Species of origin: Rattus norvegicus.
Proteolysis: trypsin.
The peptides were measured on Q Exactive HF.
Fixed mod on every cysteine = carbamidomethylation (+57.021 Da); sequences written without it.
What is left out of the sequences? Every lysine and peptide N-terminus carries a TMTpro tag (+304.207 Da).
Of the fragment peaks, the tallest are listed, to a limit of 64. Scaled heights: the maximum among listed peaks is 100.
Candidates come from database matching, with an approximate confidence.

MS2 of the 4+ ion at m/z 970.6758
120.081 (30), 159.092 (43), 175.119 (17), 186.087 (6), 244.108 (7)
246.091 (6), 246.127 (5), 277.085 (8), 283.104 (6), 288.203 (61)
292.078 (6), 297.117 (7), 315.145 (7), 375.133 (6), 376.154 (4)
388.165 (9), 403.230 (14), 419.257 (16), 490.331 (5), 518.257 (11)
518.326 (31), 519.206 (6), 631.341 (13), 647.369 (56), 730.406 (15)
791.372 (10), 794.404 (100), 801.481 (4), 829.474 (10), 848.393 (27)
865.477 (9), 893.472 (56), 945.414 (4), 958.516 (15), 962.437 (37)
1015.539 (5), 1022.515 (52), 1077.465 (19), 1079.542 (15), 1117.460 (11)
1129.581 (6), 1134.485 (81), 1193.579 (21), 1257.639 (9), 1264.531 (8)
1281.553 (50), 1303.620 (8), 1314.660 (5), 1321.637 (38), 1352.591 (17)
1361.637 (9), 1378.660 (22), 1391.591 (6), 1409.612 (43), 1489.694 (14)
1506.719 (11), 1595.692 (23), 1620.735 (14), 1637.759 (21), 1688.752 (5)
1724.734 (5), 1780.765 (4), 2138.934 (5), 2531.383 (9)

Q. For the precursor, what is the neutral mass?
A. Taking the proton mass 1.00728 off the m/z and then multiplying by 4 gives 3878.674 Da.

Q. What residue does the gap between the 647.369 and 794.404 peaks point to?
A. Subtraction gives 147.035, which matches the residue mass of methionine (M) with oxidation (147.035).

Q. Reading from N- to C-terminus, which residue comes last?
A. R = arginine.

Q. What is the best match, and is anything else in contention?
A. NVEM[Oxidation]VEGNQGQMCINMEWGAFGDNGCLDDIR, firm, 99%

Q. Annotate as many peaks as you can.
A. b(4) at 794.40 | y(10) at 1134.49 | y(2) at 288.20 | b(5) at 893.47 | b(3) at 647.37 | b(6) at 1022.52 | y(11) at 1281.55 | y(13) at 1409.61 | Imm-W at 159.09 | b(9) at 1321.64 | y(8) at 962.44 | b(2) at 518.33 | Imm-F at 120.08 | y(7) at 848.39 | y(14) at 1595.69 | b(10) at 1378.66 | b(12) at 1637.76 | b(8) at 1193.58 | y(9) at 1077.47 | y(12) at 1352.59 | y(1) at 175.12 | b(1) at 419.26 | b(4)-64 at 730.41 | b(6)-64 at 958.52 | b(7) at 1079.54 | y(3) at 403.23 | b(12)-17 at 1620.74 | b(11)-17 at 1489.69 | y(5) at 631.34 | y(4) at 518.26 | y(10)-17 at 1117.46 | b(11) at 1506.72 | b(5)-64 at 829.47 | y(6) at 791.37 | b(10)-17 at 1361.64 | int(CIN) at 388.17 | b(9)-64 at 1257.64 | a(5) at 865.48 | b(9)-18 at 1303.62 | y(11)-17 at 1264.53 | int(EM[Oxidation]) at 277.09 | int(WGA) at 315.15 | int(WG) at 244.11 | int(MCIN) at 519.21 | y(13)-18 at 1391.59 | int(MC) at 292.08 | b(8)-64 at 1129.58 | int(NM) at 246.09 | int(NME) at 375.13 | int(QG) at 186.09 | b(16)-17 at 2138.93 | a(2) at 490.33 | b(7)-64 at 1015.54 | y(15) at 1724.73 | b(10)-64 at 1314.66 | y(8)-17 at 945.41 | int(VEM[Oxidation]) at 376.15 | b(13)-17 at 1780.77

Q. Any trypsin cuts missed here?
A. Count: 0.